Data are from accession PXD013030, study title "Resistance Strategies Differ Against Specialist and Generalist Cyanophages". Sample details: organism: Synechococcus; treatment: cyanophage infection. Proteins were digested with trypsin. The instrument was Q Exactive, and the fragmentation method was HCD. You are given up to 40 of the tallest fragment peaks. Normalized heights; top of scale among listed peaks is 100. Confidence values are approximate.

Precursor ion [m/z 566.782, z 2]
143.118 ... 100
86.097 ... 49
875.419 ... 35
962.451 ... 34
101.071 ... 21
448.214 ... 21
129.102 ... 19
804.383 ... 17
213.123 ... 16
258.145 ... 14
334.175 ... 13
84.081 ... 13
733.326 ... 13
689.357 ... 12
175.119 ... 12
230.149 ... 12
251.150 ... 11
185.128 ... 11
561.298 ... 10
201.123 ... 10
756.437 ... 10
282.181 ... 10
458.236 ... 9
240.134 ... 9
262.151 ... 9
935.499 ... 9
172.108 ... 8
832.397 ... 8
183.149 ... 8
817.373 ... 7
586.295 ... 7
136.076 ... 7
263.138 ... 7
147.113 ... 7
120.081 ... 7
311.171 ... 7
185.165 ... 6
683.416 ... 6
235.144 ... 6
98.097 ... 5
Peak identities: immonium L/I (86.097) | immonium Q (101.071) | a1 (143.118) | y1 (175.119) | a2 (230.149) | b2-18 (240.134) | b2 (258.145) | y2 (262.151) | b3-18 (311.171) | y4 (448.214) | y5 (561.298) | y6 (689.357) | y7 (804.383) | y8 (875.419) | y9 (962.451)
Peptide call: (+57.02)-LSADQIGESR, medium
Precursor neutral mass: 1131.549 Da